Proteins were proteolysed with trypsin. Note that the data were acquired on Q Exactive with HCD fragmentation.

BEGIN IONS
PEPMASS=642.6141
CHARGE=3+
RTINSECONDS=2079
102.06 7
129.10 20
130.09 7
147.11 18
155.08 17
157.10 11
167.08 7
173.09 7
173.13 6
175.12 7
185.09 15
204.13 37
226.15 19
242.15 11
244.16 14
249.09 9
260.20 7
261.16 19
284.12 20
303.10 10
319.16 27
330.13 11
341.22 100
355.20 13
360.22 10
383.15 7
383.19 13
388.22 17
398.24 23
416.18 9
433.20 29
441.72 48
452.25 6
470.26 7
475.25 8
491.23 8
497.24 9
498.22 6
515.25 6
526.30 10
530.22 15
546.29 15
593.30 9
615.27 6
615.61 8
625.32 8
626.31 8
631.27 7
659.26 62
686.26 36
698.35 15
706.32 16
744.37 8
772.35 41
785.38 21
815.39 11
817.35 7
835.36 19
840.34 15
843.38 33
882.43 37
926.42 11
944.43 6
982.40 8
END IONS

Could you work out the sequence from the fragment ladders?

A neutral mass of 1924.820 Da follows from the precursor at m/z 642.6141 with charge 3+.

y series, read from the C-terminus, beginning at water plus a proton (19.018):
y1 147.11: +128.09 = K
y2 204.13: +57.02 = G
y3 319.16: +115.03 = a mass that would fit D
y4 433.20: +114.04 = N
y5 546.29: +113.09 = L/I
y6 706.32: +160.03 = C(+57.02)
y7 835.36: +129.04 = E
y8 982.40: +147.04 = M(+15.99)
What is left from the last y ion to MH+: 943.43 = a gap (residues unknown)

b-ion series, N-terminus onward, starting at 1.007 (a proton):
b(n) 530.22: +529.21 = a gap (residues unknown)
b(n) 659.26: +129.04 = E
b(n) 772.35: +113.09 = L/I
b(n) 843.38: +71.03 = A
b(n) 944.43: +101.05 = T

Sequence with mass gaps: [529.21 Da]ELATM(ox)EC(cam)LN[115.03 Da]GK. L is written for L/I.

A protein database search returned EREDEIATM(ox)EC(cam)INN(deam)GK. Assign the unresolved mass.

ERED weighs 529.213, for the gap of 529.21.
N(deam) weighs 115.027, for the gap of 115.03.
Calculated mass 1924.814 Da; observed 1924.820 Da.

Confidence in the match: near certain, 99%
Interpreted peaks: a_1 (102.06), y_1-H2O (129.10), y_1-NH3 (130.09), y_1 (147.11), y_2 (204.13), y_3 (319.16), y_4-NH3 (416.18), y_4 (433.20), b_4 (530.22), y_5 (546.29), a_5 (631.27), b_5 (659.26), y_6 (706.32), b_6 (772.35), a_7 (815.39), y_7-H2O (817.35), y_7 (835.36), b_7 (843.38), b_8-H2O (926.42), b_8 (944.43), y_8 (982.40)